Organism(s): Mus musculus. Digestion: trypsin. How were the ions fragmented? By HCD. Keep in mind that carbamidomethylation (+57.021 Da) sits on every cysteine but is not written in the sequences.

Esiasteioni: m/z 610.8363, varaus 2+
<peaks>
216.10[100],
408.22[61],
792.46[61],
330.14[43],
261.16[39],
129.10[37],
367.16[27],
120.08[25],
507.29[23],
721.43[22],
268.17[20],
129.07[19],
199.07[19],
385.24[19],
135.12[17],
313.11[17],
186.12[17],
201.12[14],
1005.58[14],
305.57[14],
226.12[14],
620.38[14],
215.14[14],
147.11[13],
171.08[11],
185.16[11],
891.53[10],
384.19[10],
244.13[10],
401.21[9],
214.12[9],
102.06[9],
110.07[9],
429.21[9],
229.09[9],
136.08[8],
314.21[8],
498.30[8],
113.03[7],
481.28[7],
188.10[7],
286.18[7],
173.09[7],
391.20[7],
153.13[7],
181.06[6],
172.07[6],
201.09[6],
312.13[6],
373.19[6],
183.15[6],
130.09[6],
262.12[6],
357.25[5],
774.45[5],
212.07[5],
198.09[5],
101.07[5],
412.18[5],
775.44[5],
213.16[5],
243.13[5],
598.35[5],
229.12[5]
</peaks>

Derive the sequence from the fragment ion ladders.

Converting the precursor at m/z 610.8363 (2+) to neutral mass gives 1219.658 Da.

Starting from water plus a proton (19.018), the y series reads from the C-terminus:
y1 147.11: +128.09 = K
y2 261.16: +114.05 = N
y3 408.22: +147.06 = F
y4 507.29: +99.07 = V
y5 620.38: +113.09 = L/I
y6 721.43: +101.05 = T
y7 792.46: +71.03 = A
y8 891.53: +99.07 = V
y9 1005.58: +114.05 = N
Beyond the last y ion, up to the whole peptide (MH+): 215.09 = a gap that could be N + T, or Q + S

b-ion series, N-terminus onward, starting at 1.007 (a proton):
b2 216.10: +215.09 = a gap that could be N + T, or Q + S
b3 330.14: +114.04 = N
b4 429.21: +99.07 = V

Together the steps give [215.09]NVATLVFNK, with each open stretch written as its mass. Any L could be I.

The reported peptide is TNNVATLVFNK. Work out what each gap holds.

The gap of 215.09 is TN, calculated 215.091.
Total: 1219.656 Da calculated, 1219.658 Da from the precursor.

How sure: 99%
Peak assignments:
* 147.11 = y1
* 261.16 = y2
* 408.22 = y3
* 507.29 = y4
* 620.38 = y5
* 721.43 = y6
* 792.46 = y7
* 891.53 = y8
* 1005.58 = y9
* 216.10 = b2
* 330.14 = b3
* 429.21 = b4
* 129.10 = y1-H2O
* 130.09 = y1-NH3
* 244.13 = y2-NH3
* 391.20 = y3-NH3
* 774.45 = y7-H2O
* 775.44 = y7-NH3
* 198.09 = b2-H2O
* 199.07 = b2-NH3
* 312.13 = b3-H2O
* 313.11 = b3-NH3
* 412.18 = b4-NH3
* 188.10 = a2
* 401.21 = a4
* 173.09 = int AT
* 185.16 = int LV-CO
* 186.12 = int NV-CO
* 213.16 = int LV
* 214.12 = int NV
* 215.14 = int TL
* 229.09 = int NN
* 262.12 = int FN
* 268.17 = int ATL-H2O
* 286.18 = int ATL
* 314.21 = int TLV
* 385.24 = int VATL
* 120.08 = imm F